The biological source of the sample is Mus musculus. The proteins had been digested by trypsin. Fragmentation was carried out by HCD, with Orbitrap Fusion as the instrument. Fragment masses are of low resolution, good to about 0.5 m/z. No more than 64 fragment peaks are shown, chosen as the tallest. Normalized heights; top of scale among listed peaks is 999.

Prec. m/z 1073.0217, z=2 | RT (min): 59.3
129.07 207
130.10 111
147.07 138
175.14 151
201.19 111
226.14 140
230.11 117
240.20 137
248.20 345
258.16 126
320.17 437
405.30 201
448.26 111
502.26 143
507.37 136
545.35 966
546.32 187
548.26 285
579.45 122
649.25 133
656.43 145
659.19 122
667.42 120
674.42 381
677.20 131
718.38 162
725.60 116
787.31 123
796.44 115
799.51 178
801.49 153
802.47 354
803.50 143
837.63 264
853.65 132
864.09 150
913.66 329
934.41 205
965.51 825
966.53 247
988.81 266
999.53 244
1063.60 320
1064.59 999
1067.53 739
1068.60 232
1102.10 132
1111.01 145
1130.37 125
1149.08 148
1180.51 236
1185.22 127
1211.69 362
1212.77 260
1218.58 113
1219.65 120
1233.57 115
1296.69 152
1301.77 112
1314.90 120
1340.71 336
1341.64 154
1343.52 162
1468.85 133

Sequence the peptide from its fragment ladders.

The precursor, m/z 1073.0217 with charge state 2+, has neutral mass 2144.029 Da.

Take water plus a proton (19.018) as the start and read the y series from the C-terminus:
y1 147.07: +128.05 = K/Q
y2 248.20: +101.13 = T
y4 448.26: +200.06 = a gap consistent with A + E, or C + P, or L/I + S, or T + V
y5 545.35: +97.09 = P
y6 674.42: +129.07 = E
y7 802.47: +128.05 = K/Q
y8 965.51: +163.04 = Y
y9 1064.59: +99.08 = V
y10 1211.69: +147.10 = F
y11 1340.71: +129.02 = E
y12 1468.85: +128.14 = K/Q
Taking the last y ion from MH+ leaves 676.19 = a gap, left open

b ladder, read from the N-terminal end, beginning with a proton (1.007):
b 320.17: +319.16 = a gap consistent with R + Y
b 548.26: +228.09 = a gap consistent with D + L/I, or E + V, or M + P, or N + N
b 677.20: +128.94 = E
b 934.41: +257.21 = a gap consistent with A + W, or E + K/Q, or R + T
b 1180.51: +246.10 = a gap consistent with D + M, or F + V, or M(+15.99) + V
b 1343.52: +163.01 = Y

From these steps alone: [319.16 Da][228.09 Da]E(K/Q)EFVY(K/Q)EP[200.06 Da]T(K/Q).

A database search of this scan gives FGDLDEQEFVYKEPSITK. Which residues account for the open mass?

319.16: FGD, 319.117 by calculation
228.09: LD, 228.111 by calculation
200.06: SI, 200.116 by calculation
Peptide mass: 2144.031 Da (calculated).

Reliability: near certain
Fragment assignments:
- 129.07: y1-H2O
- 147.07: y1
- 230.11: y2-H2O
- 248.20: y2
- 320.17: b3
- 405.30: a4
- 448.26: y4
- 545.35: y5
- 546.32: y5 isotope
- 548.26: b5
- 649.25: a6
- 656.43: y6-H2O
- 659.19: b6-H2O
- 674.42: y6
- 677.20: b6
- 787.31: b7-H2O
- 799.51: y13^2+
- 802.47: y7
- 803.50: y7 isotope
- 913.66: y15^2+
- 934.41: b8
- 965.51: y8
- 966.53: y8 isotope
- 999.53: y17^2+
- 1064.59: y9
- 1180.51: b10
- 1211.69: y10
- 1212.77: y10 isotope
- 1340.71: y11
- 1341.64: y11 isotope
- 1343.52: b11
- 1468.85: y12